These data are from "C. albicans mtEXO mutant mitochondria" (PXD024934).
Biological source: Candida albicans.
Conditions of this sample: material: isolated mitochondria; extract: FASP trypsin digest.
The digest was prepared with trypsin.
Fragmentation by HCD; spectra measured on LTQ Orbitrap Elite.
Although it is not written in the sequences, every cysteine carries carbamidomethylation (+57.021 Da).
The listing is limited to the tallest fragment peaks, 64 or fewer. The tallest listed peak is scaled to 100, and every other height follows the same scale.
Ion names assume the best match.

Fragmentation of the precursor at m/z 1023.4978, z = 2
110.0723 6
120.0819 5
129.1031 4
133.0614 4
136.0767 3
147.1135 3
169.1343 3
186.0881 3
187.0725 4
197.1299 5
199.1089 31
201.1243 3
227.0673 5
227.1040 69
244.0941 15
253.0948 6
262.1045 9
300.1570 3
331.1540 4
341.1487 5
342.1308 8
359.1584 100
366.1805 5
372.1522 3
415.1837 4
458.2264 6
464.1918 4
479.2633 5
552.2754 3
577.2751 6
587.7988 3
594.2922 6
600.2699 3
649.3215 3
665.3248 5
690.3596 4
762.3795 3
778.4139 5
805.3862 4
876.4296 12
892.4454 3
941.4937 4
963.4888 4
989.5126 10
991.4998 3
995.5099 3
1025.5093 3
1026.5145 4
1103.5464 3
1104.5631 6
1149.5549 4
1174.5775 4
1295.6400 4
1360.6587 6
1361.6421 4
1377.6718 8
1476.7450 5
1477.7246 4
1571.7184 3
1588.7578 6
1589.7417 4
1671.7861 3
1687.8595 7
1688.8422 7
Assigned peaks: {"H immonium": 110.0723, "y1": 133.0614, "VP-CO internal": 169.1343, "NA internal": 186.0881, "DA internal": 187.0725, "VP internal": 197.1299, "PE-CO internal": 199.1089, "PE internal": 227.1040, "y2-H2O": 244.0941, "HD internal": 253.0948, "y2": 262.1045, "IDA internal": 300.1570, "b3-H2O": 331.1540, "y3-H2O": 341.1487, "y3-NH3": 342.1308, "y3": 359.1584, "HDI internal": 366.1805, "NAGE internal": 372.1522, "GEID internal": 415.1837, "y4": 458.2264, "b4": 464.1918, "HDII internal": 479.2633, "b10++": 552.2754, "b5": 577.2751, "b11++": 587.7988, "b6": 690.3596, "b7": 805.3862, "b8": 876.4296, "b9": 989.5126, "b10": 1103.5464, "b11": 1174.5775, "b13": 1360.6587, "b15": 1588.7578}
Top hit: NPHDIIDAINAGEIDVPEN, probability 99%
Elemental formula: C87H136N24O33
Mass error: +5.3 ppm
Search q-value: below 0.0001
Measured neutral mass: 2044.981 Da
Order not shown by the fragments: N1-D4, G12-E13, I14-D15